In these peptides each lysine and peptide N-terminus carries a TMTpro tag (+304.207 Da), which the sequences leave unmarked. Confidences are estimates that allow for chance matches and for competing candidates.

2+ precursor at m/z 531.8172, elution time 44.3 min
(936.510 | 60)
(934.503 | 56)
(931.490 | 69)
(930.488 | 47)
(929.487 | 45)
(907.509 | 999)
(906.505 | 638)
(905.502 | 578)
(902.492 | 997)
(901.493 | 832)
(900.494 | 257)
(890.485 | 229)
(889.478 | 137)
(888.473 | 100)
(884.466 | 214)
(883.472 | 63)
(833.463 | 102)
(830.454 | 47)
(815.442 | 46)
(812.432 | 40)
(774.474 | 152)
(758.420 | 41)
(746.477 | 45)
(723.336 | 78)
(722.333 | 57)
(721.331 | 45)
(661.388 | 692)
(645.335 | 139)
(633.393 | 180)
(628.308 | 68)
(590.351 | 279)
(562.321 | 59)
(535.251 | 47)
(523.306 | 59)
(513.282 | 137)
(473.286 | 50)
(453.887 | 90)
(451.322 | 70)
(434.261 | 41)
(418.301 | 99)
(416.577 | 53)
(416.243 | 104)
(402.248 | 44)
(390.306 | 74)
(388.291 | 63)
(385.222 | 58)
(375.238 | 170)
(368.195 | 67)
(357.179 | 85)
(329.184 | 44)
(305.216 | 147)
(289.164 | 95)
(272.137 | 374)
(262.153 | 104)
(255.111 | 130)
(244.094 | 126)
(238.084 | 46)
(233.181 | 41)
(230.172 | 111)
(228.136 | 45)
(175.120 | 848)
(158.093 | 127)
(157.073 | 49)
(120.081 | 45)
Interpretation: LDGALNR
Probability: 0.50
Other candidates: LDGAINR, 0.50
The I/L forms fit the peaks equally well.
Observed mass: 1061.620 Da
Fragment annotation under the best match: 158.093 y1-NH3 | 175.120 y1 | 244.094 internal-DGA | 272.137 y2-NH3 | 289.164 y2 | 305.216 intact tag | 357.179 internal-DGAL | 385.222 y3-NH3 | 390.306 a1 | 402.248 y3 | 418.301 b1 | 473.286 y4 | 513.282 y5-NH3 | 523.306 precursor-NH3++ | 590.351 b3 | 628.308 y6-NH3 | 633.393 a4 | 645.335 y6 | 661.388 b4 | 746.477 a5 | 774.474 b5

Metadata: Sampled organism(s): Mus musculus. The study examines how protein solubility in mouse cerebellum changes with age, profiling soluble and insoluble (insolubilome) tissue fractions. Samples were pooled in one 18-plex TMT set, and each run is one basic pH reverse phase fraction of that pooled mix. Experimental condition: run type: fraction series; material: cerebellum; fraction: 64. The proteins underwent trypsin digestion. Setup: Orbitrap Exploris 480, HCD.